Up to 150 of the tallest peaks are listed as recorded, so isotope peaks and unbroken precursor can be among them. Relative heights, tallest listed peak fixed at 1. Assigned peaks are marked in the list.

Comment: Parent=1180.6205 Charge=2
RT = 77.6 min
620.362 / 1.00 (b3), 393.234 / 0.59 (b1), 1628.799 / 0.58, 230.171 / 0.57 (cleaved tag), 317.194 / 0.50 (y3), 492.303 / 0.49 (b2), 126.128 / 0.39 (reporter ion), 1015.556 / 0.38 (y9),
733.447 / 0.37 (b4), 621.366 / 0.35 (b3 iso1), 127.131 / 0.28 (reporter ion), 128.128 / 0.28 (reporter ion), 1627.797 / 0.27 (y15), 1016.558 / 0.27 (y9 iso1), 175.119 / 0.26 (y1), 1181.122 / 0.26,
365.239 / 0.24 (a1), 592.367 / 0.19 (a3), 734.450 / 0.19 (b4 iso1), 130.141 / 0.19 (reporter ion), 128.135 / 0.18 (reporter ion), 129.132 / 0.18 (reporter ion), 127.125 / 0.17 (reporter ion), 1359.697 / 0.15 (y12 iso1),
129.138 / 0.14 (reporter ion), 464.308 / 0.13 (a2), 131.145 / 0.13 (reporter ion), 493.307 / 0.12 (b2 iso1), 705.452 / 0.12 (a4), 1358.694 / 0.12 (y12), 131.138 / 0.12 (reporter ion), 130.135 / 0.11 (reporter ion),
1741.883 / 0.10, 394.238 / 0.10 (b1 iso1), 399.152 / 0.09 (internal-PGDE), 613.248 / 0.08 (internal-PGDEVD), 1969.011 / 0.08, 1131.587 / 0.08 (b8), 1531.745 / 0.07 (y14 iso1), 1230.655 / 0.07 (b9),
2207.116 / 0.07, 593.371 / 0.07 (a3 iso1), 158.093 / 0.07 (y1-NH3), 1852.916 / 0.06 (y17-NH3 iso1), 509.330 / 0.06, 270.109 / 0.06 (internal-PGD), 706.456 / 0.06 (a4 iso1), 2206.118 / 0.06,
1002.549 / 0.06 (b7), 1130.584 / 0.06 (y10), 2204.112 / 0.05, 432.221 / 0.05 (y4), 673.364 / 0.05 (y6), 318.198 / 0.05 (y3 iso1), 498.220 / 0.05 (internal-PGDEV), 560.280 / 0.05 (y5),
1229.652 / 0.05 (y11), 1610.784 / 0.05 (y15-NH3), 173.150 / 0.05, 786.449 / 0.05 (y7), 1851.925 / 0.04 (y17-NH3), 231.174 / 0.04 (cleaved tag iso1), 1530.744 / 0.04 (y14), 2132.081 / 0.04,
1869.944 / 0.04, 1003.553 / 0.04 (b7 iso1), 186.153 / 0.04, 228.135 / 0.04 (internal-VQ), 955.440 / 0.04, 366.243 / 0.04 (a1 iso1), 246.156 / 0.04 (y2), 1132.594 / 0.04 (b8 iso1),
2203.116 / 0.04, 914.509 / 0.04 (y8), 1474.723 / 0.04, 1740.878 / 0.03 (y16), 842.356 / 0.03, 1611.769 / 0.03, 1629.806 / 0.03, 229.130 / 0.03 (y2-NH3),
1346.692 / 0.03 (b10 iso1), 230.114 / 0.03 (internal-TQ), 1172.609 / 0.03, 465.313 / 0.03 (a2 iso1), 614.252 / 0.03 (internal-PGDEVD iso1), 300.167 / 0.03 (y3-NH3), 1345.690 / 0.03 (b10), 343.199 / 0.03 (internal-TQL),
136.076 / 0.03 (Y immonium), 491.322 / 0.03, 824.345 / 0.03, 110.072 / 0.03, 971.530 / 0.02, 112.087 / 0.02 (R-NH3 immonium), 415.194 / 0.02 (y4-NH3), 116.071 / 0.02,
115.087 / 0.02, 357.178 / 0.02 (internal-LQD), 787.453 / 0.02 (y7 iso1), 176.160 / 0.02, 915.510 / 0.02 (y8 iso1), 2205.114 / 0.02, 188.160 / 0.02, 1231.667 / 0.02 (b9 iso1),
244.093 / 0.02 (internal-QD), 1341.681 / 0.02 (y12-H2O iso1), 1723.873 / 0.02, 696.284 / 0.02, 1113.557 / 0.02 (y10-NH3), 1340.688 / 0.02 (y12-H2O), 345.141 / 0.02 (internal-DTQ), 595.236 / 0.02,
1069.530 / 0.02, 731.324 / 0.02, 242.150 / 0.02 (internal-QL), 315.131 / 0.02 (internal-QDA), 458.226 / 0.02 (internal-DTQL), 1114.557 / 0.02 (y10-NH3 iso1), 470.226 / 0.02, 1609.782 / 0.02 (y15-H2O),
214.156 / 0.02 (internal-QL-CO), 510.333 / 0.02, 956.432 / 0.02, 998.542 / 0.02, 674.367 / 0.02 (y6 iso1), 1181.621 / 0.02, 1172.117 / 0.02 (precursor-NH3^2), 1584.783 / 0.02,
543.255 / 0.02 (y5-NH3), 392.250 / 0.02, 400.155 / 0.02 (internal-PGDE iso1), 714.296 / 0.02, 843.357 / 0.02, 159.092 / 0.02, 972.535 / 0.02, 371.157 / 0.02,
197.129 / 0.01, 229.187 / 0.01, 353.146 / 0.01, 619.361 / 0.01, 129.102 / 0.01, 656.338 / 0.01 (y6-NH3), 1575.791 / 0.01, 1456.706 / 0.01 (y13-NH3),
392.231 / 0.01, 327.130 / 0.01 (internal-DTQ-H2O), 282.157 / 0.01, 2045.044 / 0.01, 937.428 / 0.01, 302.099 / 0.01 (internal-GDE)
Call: (tmt)-YVQLPGDEVDTQLLQDAAR
Conf.: 99%
Competing matches: n/a
Modified residues: a TMT 6/10/11-plex tag on the N-terminus
Formula: C100[13C]4H167N26[15N]O35
Precursor mass error: +1.8 ppm
Bonds covered: 17 of 18
Protein: U6 snRNA-associated Sm-like protein LSm2 (Dmel\CG10418, Q9VTW6)
Position in protein: 69-87
Neutral mass: 2359.226 Da
Order not shown by the fragments: G6-D7

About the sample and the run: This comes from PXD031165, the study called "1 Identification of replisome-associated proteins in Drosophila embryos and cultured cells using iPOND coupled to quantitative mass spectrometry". The biological source of the sample is Drosophila melanogaster. The sample: extract: iPOND streptavidin pull-down of EdU-labelled nascent chromatin; multiplexed conditions: EdU pulse and thymidine chase replicates. Protein cleavage by trypsin. Ions fragmented via HCD.